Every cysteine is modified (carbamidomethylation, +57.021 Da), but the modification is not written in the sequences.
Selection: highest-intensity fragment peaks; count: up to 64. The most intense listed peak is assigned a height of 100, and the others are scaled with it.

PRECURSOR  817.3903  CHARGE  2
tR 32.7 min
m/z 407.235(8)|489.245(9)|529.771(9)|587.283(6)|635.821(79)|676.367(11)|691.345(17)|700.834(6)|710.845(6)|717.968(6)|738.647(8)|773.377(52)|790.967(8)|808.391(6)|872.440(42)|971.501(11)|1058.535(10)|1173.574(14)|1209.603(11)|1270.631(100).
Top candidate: SFEPDSVVHFGEQR
Conf.: 0.99
Alternative assignments: n/a
Elemental formula: C72H104N20O24
Precursor error: +7.8 ppm
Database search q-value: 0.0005
Explained peaks:
m/z 407.235(8) "n/a"|489.245(9) "y4"|529.771(9) "y9^2"|587.283(6) "y10^2"|635.821(79) "y11^2"|676.367(11) "n/a"|691.345(17) "n/a"|700.834(6) "n/a"|710.845(6) "n/a"|717.968(6) "n/a"|738.647(8) "n/a"|773.377(52) "y6"|790.967(8) "n/a"|808.391(6) "prec-H2O^2"|872.440(42) "y7"|971.501(11) "y8"|1058.535(10) "y9"|1173.574(14) "y10"|1209.603(11) "n/a"|1270.631(100) "y11".

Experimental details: This one is from Arabidopsis thaliana. The study asks how loss of ABC1 atypical kinases changes the protein composition of chloroplast plastoglobules and thylakoids in Arabidopsis. Wild type and null mutants abc1k1, abc1k3 and abc1k6 were grown on soil, and plastoglobule and thylakoid proteins were separated on two gels (biological replicates). Each lane was cut into gel slices and analysed by label-free LC-MS/MS. Digestion was done with trypsin. Instrument | Q Exactive.